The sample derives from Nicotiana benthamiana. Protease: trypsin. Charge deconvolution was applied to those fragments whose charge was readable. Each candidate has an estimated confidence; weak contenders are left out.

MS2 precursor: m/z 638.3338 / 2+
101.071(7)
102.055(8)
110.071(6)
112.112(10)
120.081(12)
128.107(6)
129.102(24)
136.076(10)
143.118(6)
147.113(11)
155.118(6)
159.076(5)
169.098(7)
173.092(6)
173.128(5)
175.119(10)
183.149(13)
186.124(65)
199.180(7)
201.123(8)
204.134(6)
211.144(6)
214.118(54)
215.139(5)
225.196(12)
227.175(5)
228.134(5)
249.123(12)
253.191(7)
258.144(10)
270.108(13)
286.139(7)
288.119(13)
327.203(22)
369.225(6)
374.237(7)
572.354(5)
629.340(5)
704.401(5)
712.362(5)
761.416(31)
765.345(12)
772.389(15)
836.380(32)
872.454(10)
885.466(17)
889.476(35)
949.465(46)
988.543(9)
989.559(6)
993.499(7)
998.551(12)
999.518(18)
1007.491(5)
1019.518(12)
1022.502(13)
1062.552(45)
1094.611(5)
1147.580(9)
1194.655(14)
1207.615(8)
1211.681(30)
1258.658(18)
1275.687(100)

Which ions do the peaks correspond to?
102.055 imm(E) | 129.102 y1-H2O | 147.113 y1 | 186.124 a2 | 204.134 y2 | 214.118 b2 | 228.134 int GLG | 327.203 b3 | 374.237 y4 | 765.345 y7 | 836.380 y8 | 885.466 y9-CH4SO | 949.465 y9 | 998.551 y10-CH4SO | 1062.552 y10

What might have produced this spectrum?
1. NVILADEM[Oxidation]GLGK (confidence 99%)

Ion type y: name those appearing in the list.
y1, y2, y4, y7, y8, y9 and y10.

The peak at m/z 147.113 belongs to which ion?
Ion y1 is the peak at m/z 147.113: the last residue (K), charge 1+.